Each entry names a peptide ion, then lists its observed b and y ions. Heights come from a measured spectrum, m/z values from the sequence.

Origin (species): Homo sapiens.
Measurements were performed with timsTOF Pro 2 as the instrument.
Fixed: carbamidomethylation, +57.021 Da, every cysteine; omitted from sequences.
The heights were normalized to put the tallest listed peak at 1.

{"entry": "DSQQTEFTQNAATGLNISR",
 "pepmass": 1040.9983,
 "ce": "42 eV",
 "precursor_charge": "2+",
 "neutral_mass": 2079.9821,
 "mass_to_charge": [262.151,375.235,459.183,489.278,560.231,602.362,659.383,689.274,760.431,831.468,836.342,902.505,937.390,1016.548,1065.448,1144.607,1245.655,1250.528,1321.566],
 "i": [0.77,0.86,0.99,1.00,0.41,0.29,0.64,0.62,0.32,0.36,0.15,0.41,0.33,0.63,0.67,0.30,0.27,0.78,0.15],
 "assignment": ["y2","y3","b4","y4","b5","y5","y6","b6","y7","y8","b7","y9","b8","y10","b9","y11","y12","b11","b12"]}

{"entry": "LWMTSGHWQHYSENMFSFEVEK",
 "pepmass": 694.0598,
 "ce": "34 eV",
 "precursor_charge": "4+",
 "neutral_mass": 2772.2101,
 "mass_to_charge": [276.155,300.171,326.171,375.224,431.211,443.221,500.229,504.266,532.259,619.291,632.788,651.335,714.319,738.367,757.835,813.371,822.357,823.861,879.378,885.435,944.898,1016.476,1061.949,1077.971,1130.519,1172.010],
 "i": [0.26,0.70,0.66,0.42,0.41,0.41,0.20,0.08,0.08,0.16,0.44,0.70,0.20,1.00,0.19,0.35,0.86,0.30,0.55,0.35,0.54,0.16,0.08,0.19,0.16,0.39],
 "assignment": ["y2","b2","y5^2","y3","b3","y7^2","b8^2","y4","b4","b5","b10^2","y5","b11^2","y6","b12^2","b7","b13^2","y13^2","b14^2","y7","b15^2","y8","b17^2","y17^2","y9","y19^2"]}

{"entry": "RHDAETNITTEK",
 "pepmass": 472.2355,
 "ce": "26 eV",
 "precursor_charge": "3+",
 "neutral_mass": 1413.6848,
 "mass_to_charge": [205.101,240.619,276.155,294.167,305.141,355.664,377.203,409.194,412.686,468.238,478.251,480.231,591.335,609.274,705.378,710.322,806.425,824.365],
 "i": [0.57,0.53,0.57,0.49,1.00,0.64,0.30,0.60,0.35,0.56,0.88,0.40,0.57,0.46,0.54,0.41,0.42,0.23],
 "assignment": ["b3^2","b4^2","y2","b2","b5^2","b6^2","y3","b3","b7^2","y8^2","y4","b4","y5","b5","y6","b6","y7","b7"]}

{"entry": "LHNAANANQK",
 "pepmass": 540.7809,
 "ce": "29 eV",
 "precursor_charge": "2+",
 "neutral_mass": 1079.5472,
 "mass_to_charge": [251.150,365.193,389.214,436.230,460.251,507.267,574.294,621.310,645.331,692.347,716.369,806.390,830.411,934.449],
 "i": [1.00,0.79,0.98,0.40,0.47,0.37,0.58,0.21,0.75,0.19,0.84,0.19,0.95,0.40],
 "assignment": ["b2","b3","y3","b4","y4","b5","y5","b6","y6","b7","y7","b8","y8","b9"]}